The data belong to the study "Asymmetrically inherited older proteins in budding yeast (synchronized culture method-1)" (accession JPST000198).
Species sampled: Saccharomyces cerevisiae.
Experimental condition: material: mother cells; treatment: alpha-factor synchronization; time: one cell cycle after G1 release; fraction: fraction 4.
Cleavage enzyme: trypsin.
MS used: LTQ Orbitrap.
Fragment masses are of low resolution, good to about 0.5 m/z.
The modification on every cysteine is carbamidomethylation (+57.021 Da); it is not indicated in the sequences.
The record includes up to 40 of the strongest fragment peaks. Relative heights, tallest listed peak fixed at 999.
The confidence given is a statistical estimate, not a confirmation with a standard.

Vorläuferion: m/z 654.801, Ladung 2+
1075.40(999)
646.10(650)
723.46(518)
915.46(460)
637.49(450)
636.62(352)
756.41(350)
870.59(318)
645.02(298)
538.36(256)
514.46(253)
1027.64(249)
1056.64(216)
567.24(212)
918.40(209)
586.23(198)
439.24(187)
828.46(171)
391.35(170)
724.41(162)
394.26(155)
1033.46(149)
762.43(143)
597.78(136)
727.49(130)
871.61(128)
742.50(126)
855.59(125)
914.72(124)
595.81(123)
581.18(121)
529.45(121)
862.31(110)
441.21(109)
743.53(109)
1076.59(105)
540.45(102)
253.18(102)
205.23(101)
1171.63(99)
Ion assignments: 253.18 = b2 | 439.24 = b4 | 529.45 = y4 | 586.23 = b5 | 646.10 = precursor-H2O^2+ | 723.46 = y6 | 724.41 = y6 iso1 | 762.43 = b7-H2O | 870.59 = y7 | 871.61 = y7 iso1 | 918.40 = b8-H2O | 1033.46 = b9 | 1056.64 = y9 | 1171.63 = y10
Interpretation: HDADFPPRPQE
Certainty: 0.99
Mods: none | Explained intensity: 35% | Bond coverage: 6 of 10 | Species: Saccharomyces cerevisiae | Neutral mass: 1307.587 Da | Termini: one end was not made by the enzyme | Stretches of unproven order: A3-D4, R8-P9, Q10-E11